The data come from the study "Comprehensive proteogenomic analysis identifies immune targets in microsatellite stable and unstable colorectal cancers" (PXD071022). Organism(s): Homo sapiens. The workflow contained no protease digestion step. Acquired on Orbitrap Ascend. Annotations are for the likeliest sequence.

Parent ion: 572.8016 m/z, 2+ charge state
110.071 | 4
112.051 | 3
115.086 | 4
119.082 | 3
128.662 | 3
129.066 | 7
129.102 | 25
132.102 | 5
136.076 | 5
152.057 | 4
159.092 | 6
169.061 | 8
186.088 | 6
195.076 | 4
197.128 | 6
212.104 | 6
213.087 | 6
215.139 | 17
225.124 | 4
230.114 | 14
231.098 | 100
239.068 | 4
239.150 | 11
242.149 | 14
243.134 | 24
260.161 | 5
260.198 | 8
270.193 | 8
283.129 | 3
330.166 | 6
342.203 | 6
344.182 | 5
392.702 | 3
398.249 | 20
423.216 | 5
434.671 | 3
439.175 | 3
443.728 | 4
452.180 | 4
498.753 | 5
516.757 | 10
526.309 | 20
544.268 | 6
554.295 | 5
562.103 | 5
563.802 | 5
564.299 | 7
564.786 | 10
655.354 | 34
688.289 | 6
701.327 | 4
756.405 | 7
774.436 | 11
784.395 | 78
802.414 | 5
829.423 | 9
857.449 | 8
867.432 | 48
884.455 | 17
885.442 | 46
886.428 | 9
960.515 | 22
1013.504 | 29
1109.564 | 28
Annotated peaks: y(1) (132.102), y(2) (260.161), b(2) (270.193), b(3) (398.249), b(4) (526.309), b(5) (655.354), b(6) (784.395), b(6)^2+ (392.702), b(7) (885.442), b(8) (1013.504), y(2)-H2O (242.149), y(2)-NH3 (243.134), y(3)-NH3 (344.182), b(7)-H2O (867.432), a(6) (756.405), a(7) (857.449), parent-H2O^2+ (563.802), int TQ-H2O (212.104), int ET-H2O (213.087), int TQ (230.114), int ET (231.098)
Match: RLQQEETQL [99%]
Formula: C47H81N15O18; Calculated mass: 1143.5884 Da; Mass error: +0.2 ppm; Matched intensity: 60%; Order not shown by the fragments: R1-L2